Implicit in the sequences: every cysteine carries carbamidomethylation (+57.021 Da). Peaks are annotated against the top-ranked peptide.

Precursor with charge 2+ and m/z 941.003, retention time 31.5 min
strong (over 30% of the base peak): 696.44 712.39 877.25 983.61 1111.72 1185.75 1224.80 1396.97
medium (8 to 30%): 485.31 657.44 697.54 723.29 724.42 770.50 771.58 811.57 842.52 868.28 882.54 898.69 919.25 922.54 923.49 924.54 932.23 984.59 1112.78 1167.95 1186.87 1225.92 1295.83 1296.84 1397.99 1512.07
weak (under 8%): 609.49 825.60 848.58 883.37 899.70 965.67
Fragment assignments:
485.31: b5+
609.49: y5+
657.44: b7+
696.44: y6+
697.54: y6+ isotope
770.50: b8+
771.58: b8+ isotope
811.57: y7+
848.58: y16++
868.28: y17-H2O++
877.25: y17++
882.54: y8+
883.37: y8+ isotope
898.69: b9+
899.70: b9+ isotope
932.23: parent-H2O++
965.67: y9-H2O+
983.61: y9+
984.59: y9+ isotope
1111.72: y10+
1112.78: y10+ isotope
1185.75: b12+
1186.87: b12+ isotope
1224.80: y11+
1225.92: y11+ isotope
1295.83: y12+
1296.84: y12+ isotope
1396.97: y13+
1397.99: y13+ isotope
1512.07: y14+
Candidate peptides:
1. KGLADTALKTADSGYLTR (confidence 99%)
Mods: none
Chemical formula: C81H137N23O28
Intensity explained: 81%
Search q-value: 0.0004
Protein match: DNA-directed RNA polymerase subunit beta' (rpoC, P37871)
Protein positions: 785-802
Neutral mass: 1879.991 Da
Residues the ladder does not order: L3-A4, G14-R18

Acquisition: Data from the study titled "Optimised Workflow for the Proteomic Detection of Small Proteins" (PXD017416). The sample under study is from Bacillus subtilis subsp. subtilis str. 168. The sample: strain: 168 trp+; material: cells (intracellular proteins); extract: Arg-C digest; method: LTQ Orbitrap Elite, CID. Ions fragmented via CID. Expect fragment mass errors of up to 0.5 m/z.